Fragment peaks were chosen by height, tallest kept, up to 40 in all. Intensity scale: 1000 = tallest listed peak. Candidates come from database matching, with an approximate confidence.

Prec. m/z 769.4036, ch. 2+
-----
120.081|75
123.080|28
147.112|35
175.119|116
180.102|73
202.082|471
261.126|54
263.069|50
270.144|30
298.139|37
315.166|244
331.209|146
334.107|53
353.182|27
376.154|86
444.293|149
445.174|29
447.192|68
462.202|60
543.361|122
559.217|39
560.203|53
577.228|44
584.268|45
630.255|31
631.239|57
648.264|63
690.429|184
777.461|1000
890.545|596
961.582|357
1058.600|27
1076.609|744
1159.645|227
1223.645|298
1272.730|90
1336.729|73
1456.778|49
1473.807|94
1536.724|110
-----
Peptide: SNLM(+15.99)DAISFVLGVR
How sure: confident, 99%
Lower-ranked matches: none found
Chemical formula: C67H112N18O21S; Precursor error: -2.8 ppm; Share of listed intensity explained: 93%; Bond coverage: 11 of 13; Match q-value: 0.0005; Precursor neutral mass: 1536.793 Da; Residues the ladder does not order: S1-N2, G12-V13
Marked peaks:
120.081  immonium F
175.119  y1
202.082  b2
261.126  int(LM(+15.99))
263.069  int(M(+15.99)D)
298.139  b3-NH3
315.166  b3
331.209  y3
334.107  int(M(+15.99)DA)
376.154  int(LM(+15.99)D)
444.293  y4
445.174  b4-NH3
447.192  int(LM(+15.99)DA)
462.202  b4
543.361  y5
559.217  b5-H2O
560.203  b5-NH3
577.228  b5
584.268  b6-CH4SO
630.255  b6-H2O
631.239  b6-NH3
648.264  b6
690.429  y6
777.461  y7
890.545  y8
961.582  y9
1058.600  y10-H2O
1076.609  y10
1159.645  y11-CH4SO
1223.645  y11
1272.730  y12-CH4SO
1336.729  y12

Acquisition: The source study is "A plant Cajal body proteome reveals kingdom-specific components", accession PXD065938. Organism: Nicotiana benthamiana. Experimental condition: material: leaf nuclear fractions and isolated Cajal bodies; extract: fluorescence-activated sorted nuclei and particles, crosslink reversed; method: label-free, Orbitrap Exploris 480, top20 HCD; pooled peak list. Digestion enzyme: trypsin. Note that fragments of known charge are reported as if singly charged.